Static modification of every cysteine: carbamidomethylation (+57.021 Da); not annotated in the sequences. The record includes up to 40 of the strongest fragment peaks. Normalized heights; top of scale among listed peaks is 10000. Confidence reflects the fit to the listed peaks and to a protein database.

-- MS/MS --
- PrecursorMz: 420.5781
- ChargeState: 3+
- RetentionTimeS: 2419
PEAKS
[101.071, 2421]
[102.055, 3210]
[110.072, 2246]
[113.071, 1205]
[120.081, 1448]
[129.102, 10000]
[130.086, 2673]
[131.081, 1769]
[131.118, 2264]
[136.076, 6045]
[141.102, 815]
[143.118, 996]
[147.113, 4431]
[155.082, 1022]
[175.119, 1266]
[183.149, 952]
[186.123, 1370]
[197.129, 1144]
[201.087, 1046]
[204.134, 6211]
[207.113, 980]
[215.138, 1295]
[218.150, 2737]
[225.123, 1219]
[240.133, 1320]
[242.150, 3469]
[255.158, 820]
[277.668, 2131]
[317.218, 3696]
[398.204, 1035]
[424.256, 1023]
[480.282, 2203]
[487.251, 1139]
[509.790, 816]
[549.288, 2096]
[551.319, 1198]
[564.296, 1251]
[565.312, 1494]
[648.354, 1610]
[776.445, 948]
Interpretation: LQLEKVTTEAK (0.99)
Mods: none
Molecular formula: C55H98N14O19
Mass error: -0.6 ppm
Backbone bonds with an ion: 6 of 10
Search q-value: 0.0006
Measured neutral mass: 1258.712 Da
Residues the ladder does not order: L1-Q2, L3-E4, T7-E9
Annotation:
- Q immonium, 101.071
- E immonium, 102.055
- y1-H2O, 129.102
- y1-NH3, 130.086
- y1, 147.113
- y2, 218.150
- b2-NH3, 225.123
- b2, 242.150
- y9++, 509.790
- y5, 549.288
- y10-NH3++, 565.312
- y6, 648.354
- y7, 776.445

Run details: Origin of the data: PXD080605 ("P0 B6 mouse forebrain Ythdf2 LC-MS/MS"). Taxonomy: Mus musculus. The sample: strain: C57BL/6; material: forebrain; time: postnatal day 0; genotype: wild type; treatment: Ythdf2 antibody pull-down; extract: co-immunoprecipitation, in-gel digest. Digestion enzyme: trypsin. Fragmentation: HCD; instrument: Q Exactive Plus.